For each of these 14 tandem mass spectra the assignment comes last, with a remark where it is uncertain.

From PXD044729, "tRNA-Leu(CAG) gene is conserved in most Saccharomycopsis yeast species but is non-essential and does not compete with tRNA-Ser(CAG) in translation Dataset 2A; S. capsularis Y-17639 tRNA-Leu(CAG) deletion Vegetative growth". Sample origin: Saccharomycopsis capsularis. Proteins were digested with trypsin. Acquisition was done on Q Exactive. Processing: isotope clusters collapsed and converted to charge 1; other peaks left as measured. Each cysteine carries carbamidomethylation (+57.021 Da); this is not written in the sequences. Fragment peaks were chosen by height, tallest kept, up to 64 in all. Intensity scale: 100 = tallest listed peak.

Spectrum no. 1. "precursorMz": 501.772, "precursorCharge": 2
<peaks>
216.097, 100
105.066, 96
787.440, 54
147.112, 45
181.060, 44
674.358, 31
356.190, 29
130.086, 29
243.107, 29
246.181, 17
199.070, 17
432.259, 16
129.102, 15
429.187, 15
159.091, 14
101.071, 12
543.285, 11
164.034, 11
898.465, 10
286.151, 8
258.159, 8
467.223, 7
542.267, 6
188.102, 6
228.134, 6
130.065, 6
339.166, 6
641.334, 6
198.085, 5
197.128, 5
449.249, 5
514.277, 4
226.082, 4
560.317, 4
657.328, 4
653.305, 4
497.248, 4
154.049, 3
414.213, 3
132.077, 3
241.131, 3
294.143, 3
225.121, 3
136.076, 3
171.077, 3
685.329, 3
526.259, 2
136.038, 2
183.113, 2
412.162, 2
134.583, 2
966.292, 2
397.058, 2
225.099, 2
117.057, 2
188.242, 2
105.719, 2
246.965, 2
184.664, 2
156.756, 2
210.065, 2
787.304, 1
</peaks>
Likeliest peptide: SQLNQWVK [98%]
Explained peaks: imm. Q (101.071); y1-H2O (129.102); y1-NH3 (130.086); y1 (147.112); imm. W (159.091); a2 (188.102); b2-H2O (198.085); b2-NH3 (199.070); b2 (216.097); internal LN (228.134); internal NQ (243.107); y2 (246.181); internal QLN (356.190); internal QWV (414.213); internal NQW (429.187); y3 (432.259); internal LNQW (542.267); y4-NH3 (543.285); y4 (560.317); y5-NH3 (657.328); y5 (674.358); y6 (787.440); y7-NH3 (898.465)

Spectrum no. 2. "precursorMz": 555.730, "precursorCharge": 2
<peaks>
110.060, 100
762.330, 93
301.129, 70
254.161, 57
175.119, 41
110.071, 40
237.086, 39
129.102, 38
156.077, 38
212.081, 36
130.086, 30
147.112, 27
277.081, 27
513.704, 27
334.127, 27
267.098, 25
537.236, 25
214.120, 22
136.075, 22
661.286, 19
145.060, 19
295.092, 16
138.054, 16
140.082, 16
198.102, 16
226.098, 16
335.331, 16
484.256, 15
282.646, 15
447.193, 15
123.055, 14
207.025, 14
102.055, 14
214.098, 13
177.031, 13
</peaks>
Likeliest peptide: not identified

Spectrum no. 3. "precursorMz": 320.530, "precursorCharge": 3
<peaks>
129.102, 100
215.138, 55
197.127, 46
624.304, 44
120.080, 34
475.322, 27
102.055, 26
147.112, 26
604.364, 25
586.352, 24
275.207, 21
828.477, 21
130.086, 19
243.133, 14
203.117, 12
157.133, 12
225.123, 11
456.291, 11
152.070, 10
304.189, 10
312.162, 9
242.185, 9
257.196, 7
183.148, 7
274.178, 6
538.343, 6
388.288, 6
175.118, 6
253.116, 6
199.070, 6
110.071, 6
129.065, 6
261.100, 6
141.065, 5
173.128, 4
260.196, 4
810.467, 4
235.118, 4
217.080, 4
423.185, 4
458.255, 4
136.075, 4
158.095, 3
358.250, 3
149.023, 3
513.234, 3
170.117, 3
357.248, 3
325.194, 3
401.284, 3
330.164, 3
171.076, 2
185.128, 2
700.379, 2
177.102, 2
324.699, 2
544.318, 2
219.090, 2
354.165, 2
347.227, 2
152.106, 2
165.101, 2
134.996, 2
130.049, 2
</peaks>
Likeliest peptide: IELESLKK [98%]
Explained peaks: imm. E (102.055); y1-H2O (129.102); y1-NH3 (130.086); y1 (147.112); a2 (215.138); b2-H2O (225.123); b2 (243.133); y2-H2O (257.196); y2 (275.207); internal LES (330.164); y3 (388.288); y4 (475.322); y5-H2O (586.352); y5 (604.364); y7-H2O (828.477)

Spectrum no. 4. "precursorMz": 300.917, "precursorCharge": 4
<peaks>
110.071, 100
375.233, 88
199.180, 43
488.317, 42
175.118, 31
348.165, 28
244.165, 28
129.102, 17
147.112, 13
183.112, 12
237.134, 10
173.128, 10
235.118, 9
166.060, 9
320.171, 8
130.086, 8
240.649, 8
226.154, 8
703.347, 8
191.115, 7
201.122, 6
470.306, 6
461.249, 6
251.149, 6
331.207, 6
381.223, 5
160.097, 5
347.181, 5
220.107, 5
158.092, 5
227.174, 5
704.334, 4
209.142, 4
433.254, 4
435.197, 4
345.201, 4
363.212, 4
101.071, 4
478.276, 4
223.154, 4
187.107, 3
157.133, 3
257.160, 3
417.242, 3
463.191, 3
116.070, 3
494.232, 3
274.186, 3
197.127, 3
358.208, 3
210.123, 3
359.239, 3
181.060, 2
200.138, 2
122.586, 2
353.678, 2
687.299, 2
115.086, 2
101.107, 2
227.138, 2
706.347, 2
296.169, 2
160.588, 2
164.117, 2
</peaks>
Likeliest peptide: RTYKDGVHPK [70%] or something unlisted [30%]
Explained peaks: imm. K (101.107); imm. H (110.071); y2++ (122.586); y1-H2O (129.102); y1-NH3 (130.086); y1 (147.112); y3++ (191.115); y2-H2O (226.154); y2-NH3 (227.138); y4++ (240.649); y2 (244.165); y3-H2O (363.212); y3 (381.223); b6-H2O (703.347); b6-NH3 (704.334)

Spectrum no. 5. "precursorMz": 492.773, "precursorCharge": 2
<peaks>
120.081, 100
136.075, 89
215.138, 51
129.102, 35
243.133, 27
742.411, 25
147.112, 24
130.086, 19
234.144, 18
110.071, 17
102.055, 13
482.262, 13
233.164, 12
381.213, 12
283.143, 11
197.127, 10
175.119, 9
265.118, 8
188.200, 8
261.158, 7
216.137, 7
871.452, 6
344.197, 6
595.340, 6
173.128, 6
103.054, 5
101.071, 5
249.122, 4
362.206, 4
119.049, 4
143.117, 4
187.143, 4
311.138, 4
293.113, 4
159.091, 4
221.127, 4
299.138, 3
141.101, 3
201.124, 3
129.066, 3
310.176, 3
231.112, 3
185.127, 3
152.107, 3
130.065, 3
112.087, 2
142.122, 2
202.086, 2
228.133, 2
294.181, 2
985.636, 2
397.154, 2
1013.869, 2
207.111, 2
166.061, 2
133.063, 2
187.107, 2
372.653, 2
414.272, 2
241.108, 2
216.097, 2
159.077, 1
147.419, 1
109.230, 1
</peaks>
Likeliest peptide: LEFLTFSK [99%]
Explained peaks: imm. E (102.055); imm. F (120.081); y1-H2O (129.102); y1-NH3 (130.086); y1 (147.112); a2 (215.138); internal TF-CO (221.127); internal TF-H2O (231.112); internal FL-CO (233.164); y2 (234.144); b2 (243.133); internal TF (249.122); internal FL (261.158); a3 (362.206); y3 (381.213); y4 (482.262); y5 (595.340); y6 (742.411); y7 (871.452)

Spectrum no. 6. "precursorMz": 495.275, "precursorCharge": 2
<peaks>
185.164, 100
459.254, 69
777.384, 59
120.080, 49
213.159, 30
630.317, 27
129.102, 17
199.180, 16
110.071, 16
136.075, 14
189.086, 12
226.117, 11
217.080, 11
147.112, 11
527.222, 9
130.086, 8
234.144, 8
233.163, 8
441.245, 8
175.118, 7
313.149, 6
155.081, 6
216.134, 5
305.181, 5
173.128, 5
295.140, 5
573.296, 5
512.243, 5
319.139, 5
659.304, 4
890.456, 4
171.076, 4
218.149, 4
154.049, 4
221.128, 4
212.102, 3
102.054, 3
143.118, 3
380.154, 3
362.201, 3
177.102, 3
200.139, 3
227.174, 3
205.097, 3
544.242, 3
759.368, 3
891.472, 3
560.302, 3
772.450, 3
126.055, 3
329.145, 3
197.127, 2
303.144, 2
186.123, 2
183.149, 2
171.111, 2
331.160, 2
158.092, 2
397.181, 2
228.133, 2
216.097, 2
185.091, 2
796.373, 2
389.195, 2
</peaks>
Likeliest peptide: not identified

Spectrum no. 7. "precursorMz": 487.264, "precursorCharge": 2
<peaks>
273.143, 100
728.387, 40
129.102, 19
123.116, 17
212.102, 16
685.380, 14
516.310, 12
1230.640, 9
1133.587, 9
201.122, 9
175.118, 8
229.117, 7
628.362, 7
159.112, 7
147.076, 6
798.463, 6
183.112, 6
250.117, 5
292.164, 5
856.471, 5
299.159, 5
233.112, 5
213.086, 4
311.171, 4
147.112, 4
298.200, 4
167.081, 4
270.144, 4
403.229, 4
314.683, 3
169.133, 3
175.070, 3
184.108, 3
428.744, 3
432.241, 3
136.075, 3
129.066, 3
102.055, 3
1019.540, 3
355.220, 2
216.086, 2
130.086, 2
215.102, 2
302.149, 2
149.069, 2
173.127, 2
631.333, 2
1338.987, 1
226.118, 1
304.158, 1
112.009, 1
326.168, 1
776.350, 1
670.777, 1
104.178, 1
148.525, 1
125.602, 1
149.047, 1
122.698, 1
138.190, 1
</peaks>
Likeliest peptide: no reliable match

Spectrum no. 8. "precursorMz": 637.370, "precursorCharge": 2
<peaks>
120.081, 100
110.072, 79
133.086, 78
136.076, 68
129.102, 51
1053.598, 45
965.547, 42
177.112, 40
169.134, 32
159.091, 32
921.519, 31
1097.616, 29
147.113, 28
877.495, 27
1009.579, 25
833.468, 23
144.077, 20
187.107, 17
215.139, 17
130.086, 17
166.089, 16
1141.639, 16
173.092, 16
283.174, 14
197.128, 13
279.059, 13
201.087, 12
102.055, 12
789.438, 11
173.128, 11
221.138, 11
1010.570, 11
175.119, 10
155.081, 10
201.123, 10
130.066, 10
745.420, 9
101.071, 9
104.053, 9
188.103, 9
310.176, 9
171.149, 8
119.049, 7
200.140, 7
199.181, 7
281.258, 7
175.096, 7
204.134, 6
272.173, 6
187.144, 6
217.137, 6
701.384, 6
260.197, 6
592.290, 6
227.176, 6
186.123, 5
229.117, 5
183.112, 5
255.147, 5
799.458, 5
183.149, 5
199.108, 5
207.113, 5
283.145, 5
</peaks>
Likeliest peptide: unidentified

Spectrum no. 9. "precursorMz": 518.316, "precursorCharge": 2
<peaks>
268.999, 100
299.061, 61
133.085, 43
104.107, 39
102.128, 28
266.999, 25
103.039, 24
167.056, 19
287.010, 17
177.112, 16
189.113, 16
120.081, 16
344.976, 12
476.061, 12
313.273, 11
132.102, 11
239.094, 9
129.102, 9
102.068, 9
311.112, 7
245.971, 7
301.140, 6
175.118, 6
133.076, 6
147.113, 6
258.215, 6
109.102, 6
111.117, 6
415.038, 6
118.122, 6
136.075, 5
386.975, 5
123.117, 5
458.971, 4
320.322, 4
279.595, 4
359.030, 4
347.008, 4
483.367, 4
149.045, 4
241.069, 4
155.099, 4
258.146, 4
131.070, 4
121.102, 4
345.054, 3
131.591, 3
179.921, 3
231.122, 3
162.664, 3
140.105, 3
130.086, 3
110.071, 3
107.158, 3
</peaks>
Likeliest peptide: none found

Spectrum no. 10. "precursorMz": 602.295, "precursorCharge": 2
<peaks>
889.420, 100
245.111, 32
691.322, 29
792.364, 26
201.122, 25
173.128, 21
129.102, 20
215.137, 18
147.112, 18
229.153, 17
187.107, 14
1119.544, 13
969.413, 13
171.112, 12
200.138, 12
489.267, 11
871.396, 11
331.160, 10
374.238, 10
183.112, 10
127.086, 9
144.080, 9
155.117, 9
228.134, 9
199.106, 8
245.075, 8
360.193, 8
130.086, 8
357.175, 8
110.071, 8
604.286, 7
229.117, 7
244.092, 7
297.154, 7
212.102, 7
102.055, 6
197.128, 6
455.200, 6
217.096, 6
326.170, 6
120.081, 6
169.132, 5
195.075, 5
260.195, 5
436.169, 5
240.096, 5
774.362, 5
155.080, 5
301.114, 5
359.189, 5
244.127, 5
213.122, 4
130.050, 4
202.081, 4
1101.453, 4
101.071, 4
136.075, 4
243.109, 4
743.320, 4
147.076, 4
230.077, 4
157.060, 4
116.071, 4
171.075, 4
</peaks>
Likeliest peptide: no peptide assigned

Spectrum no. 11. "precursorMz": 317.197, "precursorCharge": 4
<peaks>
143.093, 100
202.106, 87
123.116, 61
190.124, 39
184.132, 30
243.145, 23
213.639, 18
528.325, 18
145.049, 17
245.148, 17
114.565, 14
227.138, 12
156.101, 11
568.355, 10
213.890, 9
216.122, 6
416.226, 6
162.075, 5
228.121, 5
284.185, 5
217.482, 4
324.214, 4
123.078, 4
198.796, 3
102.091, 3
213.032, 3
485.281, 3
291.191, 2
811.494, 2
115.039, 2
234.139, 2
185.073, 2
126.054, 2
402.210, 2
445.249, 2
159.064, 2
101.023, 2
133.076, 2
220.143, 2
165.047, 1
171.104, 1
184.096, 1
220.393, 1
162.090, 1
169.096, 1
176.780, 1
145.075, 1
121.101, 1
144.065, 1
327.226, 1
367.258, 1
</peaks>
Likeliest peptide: no confident match

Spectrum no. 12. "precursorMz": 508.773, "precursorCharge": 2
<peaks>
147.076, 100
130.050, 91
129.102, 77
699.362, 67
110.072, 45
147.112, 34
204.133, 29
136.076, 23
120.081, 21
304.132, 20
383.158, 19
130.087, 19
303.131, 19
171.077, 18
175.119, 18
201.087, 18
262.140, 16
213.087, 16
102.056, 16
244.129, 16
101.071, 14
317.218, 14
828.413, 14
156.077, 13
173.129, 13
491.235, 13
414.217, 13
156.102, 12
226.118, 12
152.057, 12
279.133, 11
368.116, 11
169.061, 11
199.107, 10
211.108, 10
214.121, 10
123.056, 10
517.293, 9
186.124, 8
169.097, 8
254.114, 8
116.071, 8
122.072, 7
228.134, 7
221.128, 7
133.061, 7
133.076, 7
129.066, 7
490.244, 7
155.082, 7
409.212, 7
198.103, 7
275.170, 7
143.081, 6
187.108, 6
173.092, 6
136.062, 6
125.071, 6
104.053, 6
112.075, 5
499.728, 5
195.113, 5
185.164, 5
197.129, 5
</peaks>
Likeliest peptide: unknown

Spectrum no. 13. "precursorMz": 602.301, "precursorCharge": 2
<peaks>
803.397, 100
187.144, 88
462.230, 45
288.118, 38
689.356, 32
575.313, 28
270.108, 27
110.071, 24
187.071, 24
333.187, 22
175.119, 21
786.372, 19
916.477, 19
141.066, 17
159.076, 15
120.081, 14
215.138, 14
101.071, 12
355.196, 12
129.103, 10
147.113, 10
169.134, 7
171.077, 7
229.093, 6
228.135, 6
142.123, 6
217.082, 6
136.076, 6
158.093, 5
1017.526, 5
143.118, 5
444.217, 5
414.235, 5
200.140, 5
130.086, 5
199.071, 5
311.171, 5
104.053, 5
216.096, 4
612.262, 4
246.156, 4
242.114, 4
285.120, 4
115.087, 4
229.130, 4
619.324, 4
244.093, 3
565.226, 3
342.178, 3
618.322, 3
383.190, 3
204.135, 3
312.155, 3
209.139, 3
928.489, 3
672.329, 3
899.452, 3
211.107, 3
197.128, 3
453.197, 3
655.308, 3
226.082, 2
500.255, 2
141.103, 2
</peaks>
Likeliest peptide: unknown

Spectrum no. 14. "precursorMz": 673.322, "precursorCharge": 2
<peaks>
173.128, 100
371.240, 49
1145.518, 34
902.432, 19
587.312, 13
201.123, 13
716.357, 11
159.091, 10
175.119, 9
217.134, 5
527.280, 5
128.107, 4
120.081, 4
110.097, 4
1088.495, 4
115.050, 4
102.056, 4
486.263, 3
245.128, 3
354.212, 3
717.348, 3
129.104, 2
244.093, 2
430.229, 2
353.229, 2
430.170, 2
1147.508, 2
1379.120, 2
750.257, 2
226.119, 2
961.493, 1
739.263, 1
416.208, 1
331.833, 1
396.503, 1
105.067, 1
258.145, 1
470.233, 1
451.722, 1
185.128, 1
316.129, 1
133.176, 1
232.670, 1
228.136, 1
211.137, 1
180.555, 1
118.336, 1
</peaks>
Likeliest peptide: none found